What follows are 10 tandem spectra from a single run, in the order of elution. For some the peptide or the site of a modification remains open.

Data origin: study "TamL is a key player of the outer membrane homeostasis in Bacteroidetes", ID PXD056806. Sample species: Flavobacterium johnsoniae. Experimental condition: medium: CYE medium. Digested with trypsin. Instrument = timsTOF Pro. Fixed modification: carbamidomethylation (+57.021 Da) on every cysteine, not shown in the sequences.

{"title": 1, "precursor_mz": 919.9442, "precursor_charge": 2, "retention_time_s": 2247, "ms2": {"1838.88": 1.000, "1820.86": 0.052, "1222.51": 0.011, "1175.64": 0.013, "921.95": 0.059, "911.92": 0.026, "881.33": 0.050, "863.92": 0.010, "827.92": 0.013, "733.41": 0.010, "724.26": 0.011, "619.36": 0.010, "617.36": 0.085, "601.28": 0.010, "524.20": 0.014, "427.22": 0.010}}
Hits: {"DGSEYNGGTILDPTSGKK": "weak"}
Peak identities:
* 1838.88 = parent
* 617.36 = y6
* 881.33 = b9
* 1222.51 = b12

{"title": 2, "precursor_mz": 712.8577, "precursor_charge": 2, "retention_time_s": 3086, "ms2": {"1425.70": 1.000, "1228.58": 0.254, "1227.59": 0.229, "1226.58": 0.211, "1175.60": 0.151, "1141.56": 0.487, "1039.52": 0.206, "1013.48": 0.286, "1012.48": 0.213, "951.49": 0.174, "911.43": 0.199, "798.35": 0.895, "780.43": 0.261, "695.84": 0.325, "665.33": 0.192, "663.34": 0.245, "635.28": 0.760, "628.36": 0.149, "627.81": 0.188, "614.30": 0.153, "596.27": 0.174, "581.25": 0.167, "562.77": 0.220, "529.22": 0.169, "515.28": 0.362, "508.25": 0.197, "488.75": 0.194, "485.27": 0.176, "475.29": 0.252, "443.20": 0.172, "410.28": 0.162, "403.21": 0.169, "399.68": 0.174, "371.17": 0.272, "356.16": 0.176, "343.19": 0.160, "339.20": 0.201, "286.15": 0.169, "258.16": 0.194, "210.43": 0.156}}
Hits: {"VVGMSNGSFASQLK": "strong"}
Precursor mass error: -8.5 ppm | Stretches of unproven order: G3-S5, N6-G7, S8-A10, S11-K14
Peak identities:
* 780.43 = y7
* 475.29 = y4
* 663.34 = y13 2+
* 1227.59 = y12 13C
* 1226.58 = y12
* 951.49 = y9
Probably mixed in: TAIQTLYPM[+15.9949]TDR [z=2] - b5 515.28, y5 635.28, y6 798.35, y7 911.43, y8 1012.48

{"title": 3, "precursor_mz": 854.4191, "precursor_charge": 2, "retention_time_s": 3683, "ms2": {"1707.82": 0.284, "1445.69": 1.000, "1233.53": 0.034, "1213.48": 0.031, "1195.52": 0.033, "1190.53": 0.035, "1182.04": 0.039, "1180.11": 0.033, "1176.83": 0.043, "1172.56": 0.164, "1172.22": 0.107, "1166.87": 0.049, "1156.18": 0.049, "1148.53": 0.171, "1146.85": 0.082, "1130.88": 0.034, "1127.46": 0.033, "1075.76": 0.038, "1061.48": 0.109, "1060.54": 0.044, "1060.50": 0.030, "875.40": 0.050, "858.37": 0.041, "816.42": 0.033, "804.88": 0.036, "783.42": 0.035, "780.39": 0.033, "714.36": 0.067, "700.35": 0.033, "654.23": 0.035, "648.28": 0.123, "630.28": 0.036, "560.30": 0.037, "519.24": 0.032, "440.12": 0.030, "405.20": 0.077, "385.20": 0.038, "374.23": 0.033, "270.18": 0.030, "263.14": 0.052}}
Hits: {"VYPSLSWQVENEEK": "very strong"}
Precursor mass error: +5.0 ppm | Stretches of unproven order: P3-L5, Q8-V9, E12-K14
Peak identities:
* 1445.69 = y12
* 1707.82 = parent
* 1148.53 = y9
* 1172.56 = b10-NH3
* 648.28 = y5
* 1061.48 = y8
* 405.20 = y3
* 263.14 = b2
* 875.40 = y7
* 1060.54 = b9
* 858.37 = y7-NH3
* 560.30 = b5
* 630.28 = y5-H2O
* 804.88 = y13 2+
* 519.24 = y4

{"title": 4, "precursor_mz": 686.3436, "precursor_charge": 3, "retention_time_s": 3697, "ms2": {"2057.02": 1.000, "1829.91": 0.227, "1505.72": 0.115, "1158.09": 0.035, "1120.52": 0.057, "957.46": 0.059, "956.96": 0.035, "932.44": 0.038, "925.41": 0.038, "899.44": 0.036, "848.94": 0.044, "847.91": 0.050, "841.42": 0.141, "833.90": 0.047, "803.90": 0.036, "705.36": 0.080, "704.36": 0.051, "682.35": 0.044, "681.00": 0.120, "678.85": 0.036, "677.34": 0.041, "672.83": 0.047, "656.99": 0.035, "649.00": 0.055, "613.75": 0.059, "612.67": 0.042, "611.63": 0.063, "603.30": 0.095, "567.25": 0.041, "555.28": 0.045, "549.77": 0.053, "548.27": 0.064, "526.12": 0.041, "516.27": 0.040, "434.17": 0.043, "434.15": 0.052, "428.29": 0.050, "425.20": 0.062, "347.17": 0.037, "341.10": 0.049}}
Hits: {"NIHSVYQQFVHTVENNK": "strong"}
Precursor mass error: -1.8 ppm | Stretches of unproven order: N1-I2, H3-V10, V13-K17
Peak identities:
* 2057.02 = parent
* 1829.91 = y15
* 841.42 = y7
* 603.30 = y5
* 704.36 = y6
* 677.34 = b11 2+

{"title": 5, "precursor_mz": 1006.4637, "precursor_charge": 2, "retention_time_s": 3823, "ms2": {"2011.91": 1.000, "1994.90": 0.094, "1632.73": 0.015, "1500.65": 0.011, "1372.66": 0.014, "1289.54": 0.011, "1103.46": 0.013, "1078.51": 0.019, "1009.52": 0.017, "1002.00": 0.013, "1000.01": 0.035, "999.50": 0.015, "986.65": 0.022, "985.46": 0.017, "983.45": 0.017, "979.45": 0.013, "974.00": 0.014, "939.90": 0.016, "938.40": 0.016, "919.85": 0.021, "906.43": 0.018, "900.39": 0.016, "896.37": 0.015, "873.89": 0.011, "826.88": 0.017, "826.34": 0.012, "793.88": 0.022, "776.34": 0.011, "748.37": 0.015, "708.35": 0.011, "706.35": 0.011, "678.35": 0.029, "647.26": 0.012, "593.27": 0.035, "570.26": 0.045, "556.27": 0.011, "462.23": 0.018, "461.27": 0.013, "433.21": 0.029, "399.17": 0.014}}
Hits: {"LTETFNNDVFNFHEER": "weak"}
Peak identities:
* 2011.91 = parent
* 570.26 = y4
* 433.21 = y3
* 678.35 = a6
* 706.35 = b6
* 1289.54 = y10-NH3

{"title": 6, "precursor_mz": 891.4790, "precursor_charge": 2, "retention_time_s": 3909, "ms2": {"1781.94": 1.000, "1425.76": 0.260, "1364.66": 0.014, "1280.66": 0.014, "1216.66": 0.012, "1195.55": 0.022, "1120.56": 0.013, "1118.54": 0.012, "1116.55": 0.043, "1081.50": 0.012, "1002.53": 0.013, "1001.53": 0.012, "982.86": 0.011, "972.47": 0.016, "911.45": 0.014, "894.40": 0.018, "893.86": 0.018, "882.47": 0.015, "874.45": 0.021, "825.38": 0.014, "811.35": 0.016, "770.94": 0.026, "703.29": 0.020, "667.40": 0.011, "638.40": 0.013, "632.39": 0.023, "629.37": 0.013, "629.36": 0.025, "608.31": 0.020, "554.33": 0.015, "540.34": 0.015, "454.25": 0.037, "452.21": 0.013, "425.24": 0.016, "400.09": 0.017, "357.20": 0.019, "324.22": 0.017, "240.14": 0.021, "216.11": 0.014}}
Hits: {"GWIPLVDKEDNPGLTK": "strong"}
Precursor mass error: +4.2 ppm | Stretches of unproven order: G1-I3, K8-D10, N11-P12, G13-K16
Peak identities:
* 1781.94 = parent
* 1425.76 = y13
* 1116.55 = y10
* 454.25 = b4
* 629.36 = y6
* 608.31 = y11 2+
* 357.20 = b3
* 425.24 = internal PLVD
* 882.47 = parent-H2O 2+
* 216.11 = a2
* 1364.66 = b12
* 1002.53 = y9 13C
* 1001.53 = y9

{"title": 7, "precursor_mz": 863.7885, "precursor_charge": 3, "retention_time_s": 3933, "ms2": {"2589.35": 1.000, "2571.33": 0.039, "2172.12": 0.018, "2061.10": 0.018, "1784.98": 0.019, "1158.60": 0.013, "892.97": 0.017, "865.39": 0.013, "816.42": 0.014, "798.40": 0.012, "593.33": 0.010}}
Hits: {"ASELQYLKEINDLQKENNALQK": "weak"}
Peak identities:
* 2589.35 = parent
* 1784.98 = y15
* 2061.10 = y17
* 2172.12 = y18-NH3
* 892.97 = y15 2+
* 816.42 = y7
* 1158.60 = b10-NH3
* 798.40 = y7-H2O
* 593.33 = y10 2+

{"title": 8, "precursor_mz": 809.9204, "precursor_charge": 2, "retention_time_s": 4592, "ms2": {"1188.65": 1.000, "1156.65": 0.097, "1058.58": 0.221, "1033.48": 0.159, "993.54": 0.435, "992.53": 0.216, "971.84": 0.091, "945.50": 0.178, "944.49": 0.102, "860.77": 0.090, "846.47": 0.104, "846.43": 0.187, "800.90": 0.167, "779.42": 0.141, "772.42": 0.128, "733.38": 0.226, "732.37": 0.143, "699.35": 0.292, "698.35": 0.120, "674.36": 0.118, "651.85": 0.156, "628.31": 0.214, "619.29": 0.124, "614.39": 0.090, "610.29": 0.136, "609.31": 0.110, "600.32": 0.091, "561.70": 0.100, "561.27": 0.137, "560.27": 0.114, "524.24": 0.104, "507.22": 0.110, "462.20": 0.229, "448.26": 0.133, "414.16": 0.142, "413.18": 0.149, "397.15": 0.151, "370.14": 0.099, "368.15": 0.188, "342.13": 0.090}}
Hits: {"AGTSNPVFILDEIDK": "strong"}
Precursor mass error: +0.8 ppm | Stretches of unproven order: A1-S4, P6-V7, F8-I9, D11-K15
Peak identities:
* 1188.65 = y10
* 992.53 = y8
* 651.85 = y11 2+
* 413.18 = b5-H2O
* 732.37 = y6
* 414.16 = b5-NH3
* 619.29 = y5
Probably mixed in: ASSSQVLVFSYIGMK [z=2] - y4 448.26, b6 560.27, y6 698.35, b8 772.42, y8 944.49

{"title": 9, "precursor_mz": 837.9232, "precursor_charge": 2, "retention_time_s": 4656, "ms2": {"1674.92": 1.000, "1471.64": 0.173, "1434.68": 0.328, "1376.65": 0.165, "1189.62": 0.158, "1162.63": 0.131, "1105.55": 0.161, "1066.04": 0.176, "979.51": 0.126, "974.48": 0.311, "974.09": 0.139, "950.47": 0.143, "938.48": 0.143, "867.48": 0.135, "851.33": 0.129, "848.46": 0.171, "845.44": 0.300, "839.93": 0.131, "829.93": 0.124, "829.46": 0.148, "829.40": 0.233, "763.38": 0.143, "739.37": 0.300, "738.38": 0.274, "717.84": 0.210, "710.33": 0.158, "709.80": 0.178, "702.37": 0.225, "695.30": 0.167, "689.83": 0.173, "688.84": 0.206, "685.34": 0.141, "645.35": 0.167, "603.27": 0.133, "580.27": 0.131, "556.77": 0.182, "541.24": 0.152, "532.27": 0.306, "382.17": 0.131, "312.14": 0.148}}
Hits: {"IQMNTIEEAIEDIR": "strong"}
Precursor mass error: +1.4 ppm | Stretches of unproven order: I1-I6, E8-A9, E11-R14
Peak identities:
* 974.48 = y8
* 532.27 = y4
* 845.44 = y7
* 829.40 = parent-NH3 2+
* 645.35 = y5

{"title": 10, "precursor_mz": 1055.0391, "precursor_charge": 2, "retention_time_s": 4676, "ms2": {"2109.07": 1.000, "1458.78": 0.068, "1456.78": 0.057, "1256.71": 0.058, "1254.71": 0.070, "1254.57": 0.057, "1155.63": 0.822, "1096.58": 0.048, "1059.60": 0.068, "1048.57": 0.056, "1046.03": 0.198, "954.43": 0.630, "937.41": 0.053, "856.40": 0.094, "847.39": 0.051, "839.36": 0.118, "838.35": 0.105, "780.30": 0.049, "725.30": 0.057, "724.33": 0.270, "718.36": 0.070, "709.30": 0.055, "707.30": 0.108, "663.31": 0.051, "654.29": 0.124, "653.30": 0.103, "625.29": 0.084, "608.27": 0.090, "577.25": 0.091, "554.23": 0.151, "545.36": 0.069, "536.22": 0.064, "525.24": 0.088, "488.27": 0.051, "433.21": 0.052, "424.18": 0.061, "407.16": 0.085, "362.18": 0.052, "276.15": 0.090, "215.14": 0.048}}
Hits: {"QYDFVAMVPLQVQNSIEK": "strong"}
Precursor mass error: +1.1 ppm | Stretches of unproven order: Q1-D3, P9-V12, Q13-I16, E17-K18
Peak identities:
* 2109.07 = parent
* 1155.63 = y10
* 954.43 = b8
* 724.33 = b6
* 1046.03 = parent-H2O 2+
* 554.23 = b4
* 707.30 = b6-NH3
* 838.35 = b7-NH3
* 653.30 = b5
* 276.15 = y2
* 407.16 = b3
* 1254.71 = y11
* 718.36 = y6
* 536.22 = b4-H2O
* 1456.78 = y13
* 937.41 = b8-NH3
* 433.21 = internal DFVA